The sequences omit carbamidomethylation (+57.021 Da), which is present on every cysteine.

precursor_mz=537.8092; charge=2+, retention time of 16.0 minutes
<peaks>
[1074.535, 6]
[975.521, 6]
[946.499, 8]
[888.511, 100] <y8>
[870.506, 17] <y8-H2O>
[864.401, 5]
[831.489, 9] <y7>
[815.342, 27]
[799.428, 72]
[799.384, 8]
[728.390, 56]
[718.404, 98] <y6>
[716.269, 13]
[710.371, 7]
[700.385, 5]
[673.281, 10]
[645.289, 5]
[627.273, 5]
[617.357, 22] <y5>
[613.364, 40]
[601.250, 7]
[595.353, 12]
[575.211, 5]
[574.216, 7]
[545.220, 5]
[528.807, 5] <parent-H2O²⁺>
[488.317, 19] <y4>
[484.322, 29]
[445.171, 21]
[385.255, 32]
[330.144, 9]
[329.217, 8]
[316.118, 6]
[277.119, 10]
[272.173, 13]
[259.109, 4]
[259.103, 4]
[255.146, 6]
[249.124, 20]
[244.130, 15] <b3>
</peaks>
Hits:
1. SVGITETVLR [very high]
Theoretical neutral mass: 1073.6081 Da | Explained intensity: 38% | Bonds covered: 5 of 9 | Source protein: RNA methyltransferase, TrmH family, group 3 (Amuc_1080, B2UR21) | Location: 81-90 | Species: Akkermansia muciniphila
Probable co-eluting peptide: EFADEVLPR, charge 2, m/z 538.27; its peaks: b2 277.119, y3 385.255, y4 484.322, y5 613.364, y6 728.390, y7 799.428, y8 946.499

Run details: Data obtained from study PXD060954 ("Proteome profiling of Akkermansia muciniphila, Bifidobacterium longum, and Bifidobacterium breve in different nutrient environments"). The sample derives from Akkermansia muciniphila ATCC BAA-835. Sample details: strain: ATCC BAA-835; treatment: monoculture; medium: BHI base medium; material: cell pellet; time: 24 h. Enzymatic digestion was performed using trypsin. For these measurements the instrument was timsTOF Pro.